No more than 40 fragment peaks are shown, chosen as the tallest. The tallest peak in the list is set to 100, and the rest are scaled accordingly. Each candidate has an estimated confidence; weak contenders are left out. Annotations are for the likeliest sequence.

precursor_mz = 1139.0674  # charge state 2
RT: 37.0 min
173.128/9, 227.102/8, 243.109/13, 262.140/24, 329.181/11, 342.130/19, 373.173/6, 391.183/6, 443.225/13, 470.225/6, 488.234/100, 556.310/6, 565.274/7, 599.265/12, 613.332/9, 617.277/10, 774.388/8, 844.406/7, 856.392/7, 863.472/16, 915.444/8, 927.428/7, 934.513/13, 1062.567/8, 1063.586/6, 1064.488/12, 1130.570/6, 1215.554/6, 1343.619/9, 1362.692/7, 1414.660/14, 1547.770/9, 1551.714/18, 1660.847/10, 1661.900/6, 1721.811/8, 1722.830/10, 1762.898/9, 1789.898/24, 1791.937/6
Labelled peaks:
262.140 y2 +DK
391.183 y3 +E
488.234 y4 +P
617.277 y5 +E
844.406 y7 +NL
915.444 y8 +A
1215.554 y10 +YH
1343.619 y12 +GA
1414.660 y13 +A
1551.714 y14 +H
1721.811 y16 +GI
329.181 b3 +SLQ
443.225 b4 +N
556.310 b5 +L
613.332 b6 +G
863.472 b8 +IH
934.513 b9 +A
1062.567 b11 +GA
1362.692 b13 +YH
1547.770 b15 +AN
774.388 b15^2+
1660.847 b16 +L
1789.898 b17 +E
373.173 y3-H2O
470.225 y4-H2O
599.265 y5-H2O
173.128 a2
227.102 int. EP
243.109 int. QN
342.130 int. PED
Putative peptide: SLQNLGIHAGAYHANLEPEDK
Confidence: 99%
Other possibilities: n/a
Mods: none; Formula: C99H153N29O33; Theoretical neutral mass: 2276.1186 Da; Taxon: Homo sapiens

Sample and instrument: Species sampled: Homo sapiens. The sample: clinical group: histologically normal; time: adult; material: monocytes; extract: basic reversed-phase peptide fractionation; method: basic reversed-phase fractionation, LTQ Orbitrap Elite; fraction: 14. Dissociation method: HCD.